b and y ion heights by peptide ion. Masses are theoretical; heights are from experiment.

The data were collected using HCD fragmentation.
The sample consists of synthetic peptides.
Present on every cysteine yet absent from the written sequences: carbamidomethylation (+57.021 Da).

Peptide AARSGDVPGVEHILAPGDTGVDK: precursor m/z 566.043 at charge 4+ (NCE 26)
147.113	5	y1
262.140	3	y2
279.635	7	b6(2+)
329.169	6	b7(2+)
377.696	2	b8(2+)
394.693	82	y8(2+)
418.230	7	y4
430.211	8	y9(2+)
519.277	12	y5
520.262	14	b11(2+)
535.614	64	y16(3+)
558.263	89	b6
588.791	15	b12(2+)
611.825	2	y12(2+)
634.304	5	y6
645.333	21	b13(2+)
657.331	90	b7
691.326	19	y7
701.875	34	b14(2+)
725.880	3	y14(2+)
737.394	61	b15(2+)
754.384	33	b8
788.378	49	y8
802.918	100	y16(2+)
811.406	2	b9
859.416	18	y9
871.945	2	b18(2+)
972.500	15	y10
1085.584	2	y11

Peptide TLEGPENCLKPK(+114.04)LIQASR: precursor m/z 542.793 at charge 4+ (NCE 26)
215.139	74	b2
333.188	14	y3
344.182	12	b3
401.203	7	b4
461.247	38	y4
513.806	75	y8(2+)
574.331	27	y5
577.854	36	y9(2+)
589.989	100	y14(3+)
608.996	100	y15(3+)
634.396	22	y10(2+)
652.011	95	y16(3+)
687.415	12	y6
689.705	7	y17(3+)
714.411	46	y11(2+)
771.433	47	y12(2+)
835.954	15	y13(2+)
884.480	9	y14(2+)
912.991	7	y15(2+)
1026.605	12	y8

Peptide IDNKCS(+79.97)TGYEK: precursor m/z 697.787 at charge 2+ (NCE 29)
147.113	24	y1
229.118	17	b2
276.155	20	y2
343.161	13	b3
471.256	6	b4
496.240	13	y4
526.710	11	y8(2+)
583.731	100	y9(2+)
597.288	20	y5
631.287	13	b5
641.245	53	y10(2+)
764.286	10	y6
924.317	20	y7
1052.412	9	y8
1166.455	13	y9
1248.460	15	b10

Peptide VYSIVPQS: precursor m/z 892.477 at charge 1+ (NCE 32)
234.108	11	y2
263.139	15	b2
331.161	100	y3
350.171	22	b3
430.230	7	y4
463.255	15	b4
562.324	3	b5

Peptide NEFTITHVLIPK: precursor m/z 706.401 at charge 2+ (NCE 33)
147.113	14	y1
244.093	37	b2
244.166	100	y2
357.250	8	y3
391.161	16	b3
404.258	1	y7(2+)
460.800	2	y8(2+)
470.334	4	y4
471.738	1	b8(2+)
492.209	6	b4
511.324	2	y9(2+)
569.402	3	y5
584.858	6	y10(2+)
807.509	12	y7
843.400	6	b7
920.593	7	y8
942.468	14	b8
1021.640	11	y9
1055.552	22	b9
1168.636	19	b10

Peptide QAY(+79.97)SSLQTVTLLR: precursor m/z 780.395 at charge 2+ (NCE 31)
175.119	35	y1
200.103	18	b2
288.203	20	y2
401.287	19	y3
443.133	11	b3
502.335	72	y4
530.165	1	b4
601.403	36	y5
702.451	95	y6
730.281	2	b6
830.509	100	y7
943.594	50	y8
1030.625	46	y9
1117.658	60	y10
1360.687	34	y11
1431.724	6	y12